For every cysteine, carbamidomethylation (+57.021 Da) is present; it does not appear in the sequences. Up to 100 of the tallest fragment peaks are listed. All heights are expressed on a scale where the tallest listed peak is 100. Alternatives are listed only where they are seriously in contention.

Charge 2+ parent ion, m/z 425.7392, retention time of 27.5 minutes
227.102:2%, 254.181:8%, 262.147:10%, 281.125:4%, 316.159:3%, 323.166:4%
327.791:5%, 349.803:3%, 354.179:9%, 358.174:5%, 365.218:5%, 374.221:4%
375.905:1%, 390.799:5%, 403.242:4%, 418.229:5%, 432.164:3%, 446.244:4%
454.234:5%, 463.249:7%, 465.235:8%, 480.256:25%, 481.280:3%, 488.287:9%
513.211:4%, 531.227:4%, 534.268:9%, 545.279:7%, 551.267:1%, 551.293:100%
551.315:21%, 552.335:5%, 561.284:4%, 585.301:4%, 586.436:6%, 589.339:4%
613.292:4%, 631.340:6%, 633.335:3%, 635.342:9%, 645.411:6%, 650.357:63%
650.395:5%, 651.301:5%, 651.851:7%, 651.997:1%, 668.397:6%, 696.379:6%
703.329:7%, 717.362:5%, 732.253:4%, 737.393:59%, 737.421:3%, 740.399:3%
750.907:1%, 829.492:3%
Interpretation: LSVAFASR (99%)
Modifications: none
Calculated monoisotopic mass: 849.4709 Da
Mass error: -8.2 ppm
Intensity explained: 53%
Bonds covered: 5 of 7
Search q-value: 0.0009
Taxon: Caulobacter vibrioides
Precursor neutral mass: 849.464 Da
Assigned peaks: 551.29 y5+, 650.36 y6+, 737.39 y7+, 480.26 y4+, 262.15 y2+, 534.27 y5-NH3+, 589.34 b6+, 633.34 y6-NH3+, 316.16 y3-NH3+

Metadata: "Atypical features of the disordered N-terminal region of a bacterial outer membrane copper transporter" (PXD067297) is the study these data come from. Sampled organism(s): Caulobacter vibrioides NA1000. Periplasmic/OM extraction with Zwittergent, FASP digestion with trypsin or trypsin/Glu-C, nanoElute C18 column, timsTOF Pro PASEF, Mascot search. Sample details: strain: NA1000; medium: PYE. Protein digestion was performed with trypsin. The instrument used was timsTOF Pro.